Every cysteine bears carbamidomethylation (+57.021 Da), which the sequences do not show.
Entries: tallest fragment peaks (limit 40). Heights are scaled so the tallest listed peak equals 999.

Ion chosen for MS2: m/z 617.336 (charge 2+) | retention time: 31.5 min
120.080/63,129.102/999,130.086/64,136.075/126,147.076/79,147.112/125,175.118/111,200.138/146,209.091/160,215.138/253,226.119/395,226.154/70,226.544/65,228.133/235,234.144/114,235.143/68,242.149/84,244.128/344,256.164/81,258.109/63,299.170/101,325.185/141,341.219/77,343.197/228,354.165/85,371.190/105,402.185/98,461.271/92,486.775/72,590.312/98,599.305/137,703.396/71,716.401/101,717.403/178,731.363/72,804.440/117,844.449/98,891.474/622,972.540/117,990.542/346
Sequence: DKVSTIENLSK - 0.99
PTMs: none
Theoretical neutral mass: 1232.6612 Da
Share of listed intensity explained: 68%
Bond coverage: 8 of 10
Residues the ladder does not order: D1-K2, N8-L9
Fragment ions:
y1-H2O+: 129.10
y1-NH3+: 130.09
y1+: 147.11
internal-NL-CO: 200.14
internal-TI: 215.14
b2-H2O+: 226.12
internal-NL: 228.13
y2+: 234.14
b2+: 244.13
b3-H2O+: 325.19
b3+: 343.20
y4+: 461.27
y5+: 590.31
y6+: 703.40
y7+: 804.44
y8+: 891.47
y9-H2O+: 972.54
y9+: 990.54

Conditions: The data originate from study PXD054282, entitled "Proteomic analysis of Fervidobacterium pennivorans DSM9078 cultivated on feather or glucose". This sample is of Fervidobacterium pennivorans DSM 9078 origin. Proteins were extracted by bead-beating, briefly run into SDS-PAGE as a single band, alkylated and digested with trypsin. Peptides were analysed on an Orbitrap Exploris 480 in data-dependent mode and quantified by spectral counting. Proteolysis: trypsin. Analysis was carried out on Orbitrap Exploris 480.